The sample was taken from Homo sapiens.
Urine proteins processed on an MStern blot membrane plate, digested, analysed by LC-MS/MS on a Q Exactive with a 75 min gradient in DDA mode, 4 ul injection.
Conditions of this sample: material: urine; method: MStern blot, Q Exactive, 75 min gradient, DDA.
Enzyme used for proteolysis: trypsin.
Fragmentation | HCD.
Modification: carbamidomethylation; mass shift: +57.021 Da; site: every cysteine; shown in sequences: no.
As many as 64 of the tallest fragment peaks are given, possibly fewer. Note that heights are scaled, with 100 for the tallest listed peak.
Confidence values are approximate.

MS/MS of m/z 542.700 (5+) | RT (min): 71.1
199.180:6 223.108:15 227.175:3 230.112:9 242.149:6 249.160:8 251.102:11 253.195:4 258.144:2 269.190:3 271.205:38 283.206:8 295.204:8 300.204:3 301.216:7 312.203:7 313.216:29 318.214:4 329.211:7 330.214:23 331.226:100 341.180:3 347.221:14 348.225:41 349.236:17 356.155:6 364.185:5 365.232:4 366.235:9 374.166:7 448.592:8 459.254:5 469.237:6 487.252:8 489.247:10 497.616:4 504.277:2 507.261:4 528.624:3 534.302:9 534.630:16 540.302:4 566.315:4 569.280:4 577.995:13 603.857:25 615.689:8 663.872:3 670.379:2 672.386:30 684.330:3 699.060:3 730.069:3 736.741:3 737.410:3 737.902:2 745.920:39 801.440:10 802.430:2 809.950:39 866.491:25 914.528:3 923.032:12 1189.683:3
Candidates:
1. TQSGLQSYLLQFHGLVRLVHQER [firm, 99%]
Chemical formula: C121H193N37O34 | Calculated mass: 2708.4511 Da | Explained intensity: 40% | Cleavages seen: 11 of 22 | Neutral mass: 2708.464 Da | Order not shown by the fragments: T1-Q2, S3-G4, S7-Y8, G14-V19, H20-R23
Fragment assignments:
199.180 6 ?
223.108 15 ?
227.175 3 ?
230.112 9 b2
242.149 6 ?
249.160 8 ?
251.102 11 ?
253.195 4 ?
258.144 2 int. SGL
269.190 3 ?
271.205 38 ?
283.206 8 ?
295.204 8 ?
300.204 3 ?
301.216 7 ?
312.203 7 ?
313.216 29 ?
318.214 4 ?
329.211 7 ?
330.214 23 ?
331.226 100 ?
341.180 3 ?
347.221 14 ?
348.225 41 ?
349.236 17 ?
356.155 6 b4-H2O
364.185 5 int. SYL
365.232 4 ?
366.235 9 ?
374.166 7 b4
448.592 8 y11^3+
459.254 5 a5
469.237 6 b5-H2O
487.252 8 b5
489.247 10 ?
497.616 4 y12^3+
504.277 2 ?
507.261 4 ?
528.624 3 ?
534.302 9 ?
534.630 16 ?
540.302 4 y13^3+
566.315 4 ?
569.280 4 y4
577.995 13 y14^3+
603.857 25 y10^2+
615.689 8 y15^3+
663.872 3 y11-NH3^2+
670.379 2 ?
672.386 30 y11^2+
684.330 3 b7-H2O
699.060 3 y17^3+
730.069 3 ?
736.741 3 ?
737.410 3 y12-NH3^2+
737.902 2 ?
745.920 39 y12^2+
801.440 10 y13-NH3^2+
802.430 2 ?
809.950 39 y13^2+
866.491 25 y14^2+
914.528 3 y15-NH3^2+
923.032 12 y15^2+
1189.683 3 y10-NH3